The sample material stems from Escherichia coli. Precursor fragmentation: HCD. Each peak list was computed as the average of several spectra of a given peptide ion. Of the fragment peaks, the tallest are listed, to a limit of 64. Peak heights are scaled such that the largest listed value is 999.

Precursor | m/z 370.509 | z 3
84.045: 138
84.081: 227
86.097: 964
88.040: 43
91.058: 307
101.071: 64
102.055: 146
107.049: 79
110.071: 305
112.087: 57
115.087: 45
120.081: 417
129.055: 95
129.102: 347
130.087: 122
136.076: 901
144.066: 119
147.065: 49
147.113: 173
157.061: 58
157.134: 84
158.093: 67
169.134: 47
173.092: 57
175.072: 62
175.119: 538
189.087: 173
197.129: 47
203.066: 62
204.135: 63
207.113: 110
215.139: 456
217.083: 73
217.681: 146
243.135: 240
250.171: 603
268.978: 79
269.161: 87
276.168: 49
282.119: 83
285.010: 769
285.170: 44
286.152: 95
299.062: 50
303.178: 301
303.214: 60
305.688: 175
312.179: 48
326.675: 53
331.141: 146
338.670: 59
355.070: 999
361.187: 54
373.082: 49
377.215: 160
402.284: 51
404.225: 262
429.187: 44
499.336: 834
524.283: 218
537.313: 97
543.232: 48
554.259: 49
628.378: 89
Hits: {"GSHFNYTQR": "99%"}
Modified residues: none
Theoretical neutral mass: 1108.5050 Da
Bonds covered: 6 of 8
Species: Escherichia coli
Stretches of unproven order: G1-H3
Ion assignments:
| m/z | ion |
|---|---|
| 84.045 | immonium Q-NH3 |
| 101.071 | immonium Q |
| 110.071 | immonium H |
| 112.087 | immonium R-NH3 |
| 120.081 | immonium F |
| 136.076 | immonium Y |
| 158.093 | y1-NH3 |
| 175.119 | y1 |
| 282.119 | b3 |
| 285.170 | y2-H2O |
| 286.152 | y2-NH3 |
| 303.178 | y2 |
| 404.225 | y3 |
| 429.187 | b4 |
| 543.232 | b5 |